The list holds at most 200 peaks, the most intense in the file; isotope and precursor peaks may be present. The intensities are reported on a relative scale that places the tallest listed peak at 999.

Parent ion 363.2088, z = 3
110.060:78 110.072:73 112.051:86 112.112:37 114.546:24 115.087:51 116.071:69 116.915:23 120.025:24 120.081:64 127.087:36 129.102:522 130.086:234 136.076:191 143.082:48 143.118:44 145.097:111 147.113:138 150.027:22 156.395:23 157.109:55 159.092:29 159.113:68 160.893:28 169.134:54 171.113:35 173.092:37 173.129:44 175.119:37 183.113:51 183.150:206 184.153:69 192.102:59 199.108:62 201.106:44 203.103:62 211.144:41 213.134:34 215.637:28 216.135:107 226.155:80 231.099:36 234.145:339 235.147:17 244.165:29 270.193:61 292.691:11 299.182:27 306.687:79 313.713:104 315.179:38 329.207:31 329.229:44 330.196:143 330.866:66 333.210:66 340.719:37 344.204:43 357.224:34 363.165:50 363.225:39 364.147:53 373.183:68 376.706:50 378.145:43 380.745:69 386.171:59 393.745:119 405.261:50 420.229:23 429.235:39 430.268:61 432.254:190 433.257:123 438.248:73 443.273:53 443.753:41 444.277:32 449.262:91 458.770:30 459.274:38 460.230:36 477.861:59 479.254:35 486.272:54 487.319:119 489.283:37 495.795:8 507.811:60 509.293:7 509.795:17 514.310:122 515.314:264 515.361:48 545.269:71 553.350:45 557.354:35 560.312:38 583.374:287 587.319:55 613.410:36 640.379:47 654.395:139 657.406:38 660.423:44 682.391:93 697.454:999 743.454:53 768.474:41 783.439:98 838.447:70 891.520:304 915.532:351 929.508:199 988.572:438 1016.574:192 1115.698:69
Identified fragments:
147.11 y(1)
234.15 y(2)
333.21 y(3)
430.27 y(4)
215.64 y(4)++
393.75 y(7)++
915.53 y(8)
1016.57 y(9)
173.09 b(2)
545.27 b(5)
129.10 y(1)-H2O
130.09 y(1)-NH3
216.14 y(2)-H2O
768.47 y(7)-H2O
449.26 y(8)-H2O++
145.10 a(2)
357.22 int SRI
373.18 int ESR
235.15 y(2) isotope
Plausible peptides: {"ATESRIPVSK": "99%"}
Modifications: none; Formula: C46H82N14O16; Theoretical neutral mass: 1086.6033 Da; Mass error: +1.1 ppm; Matched intensity: 25%; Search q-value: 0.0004; Protein: Telomeric repeat-binding factor 1 (TERF1, P54274); Protein positions: 357-366; Species: Homo sapiens; Order not fixed by the main ion series: S4-R5

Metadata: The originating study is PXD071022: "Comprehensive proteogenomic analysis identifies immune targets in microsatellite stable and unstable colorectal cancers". Sample species: Homo sapiens. Sample details: material: primary tumor tissue (colon); clinical group: colorectal adenocarcinoma; extract: HLA class I peptides (W6/32 immunoprecipitation). Note that the peptides were measured with no protease digestion. The instrument used was Orbitrap Ascend.